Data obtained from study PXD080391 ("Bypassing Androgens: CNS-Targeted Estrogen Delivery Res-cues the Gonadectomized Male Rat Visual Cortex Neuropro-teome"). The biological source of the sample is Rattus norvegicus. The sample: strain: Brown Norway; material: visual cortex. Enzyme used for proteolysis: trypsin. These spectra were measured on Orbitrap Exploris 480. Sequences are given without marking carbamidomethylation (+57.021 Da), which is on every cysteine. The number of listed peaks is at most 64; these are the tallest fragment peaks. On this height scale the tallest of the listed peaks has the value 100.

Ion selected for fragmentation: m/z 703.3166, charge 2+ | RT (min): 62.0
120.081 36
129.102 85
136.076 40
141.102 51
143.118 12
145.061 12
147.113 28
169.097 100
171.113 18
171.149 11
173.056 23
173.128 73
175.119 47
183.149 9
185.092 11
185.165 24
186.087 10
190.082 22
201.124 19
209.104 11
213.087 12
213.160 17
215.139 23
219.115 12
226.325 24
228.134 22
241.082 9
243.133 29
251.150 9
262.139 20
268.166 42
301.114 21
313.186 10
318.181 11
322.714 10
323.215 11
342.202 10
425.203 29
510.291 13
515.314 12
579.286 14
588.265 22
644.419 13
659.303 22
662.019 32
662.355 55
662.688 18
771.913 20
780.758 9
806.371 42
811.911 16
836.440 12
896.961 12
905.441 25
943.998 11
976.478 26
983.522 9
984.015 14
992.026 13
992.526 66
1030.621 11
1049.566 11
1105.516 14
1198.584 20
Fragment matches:
- 129.102: y1-18
- 806.371: y6
- 136.076: imm. Y
- 120.081: imm. F
- 425.203: y3
- 147.113: y1
- 976.478: y8
- 905.441: y7
- 173.056: b2
- 659.303: y5
- 588.265: y4
- 301.114: b3
- 262.139: y2
- 1105.516: y9
- 145.061: a2
- 318.181: internal-AVF
Suggested sequence: DGQEAVFAYYDK (firm, 99%)
Theoretical neutral mass: 1404.6198 Da
Cleavages seen: 10 of 11
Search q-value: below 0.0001
Neutral mass: 1404.619 Da
Residues whose order the peaks leave open: D1-G2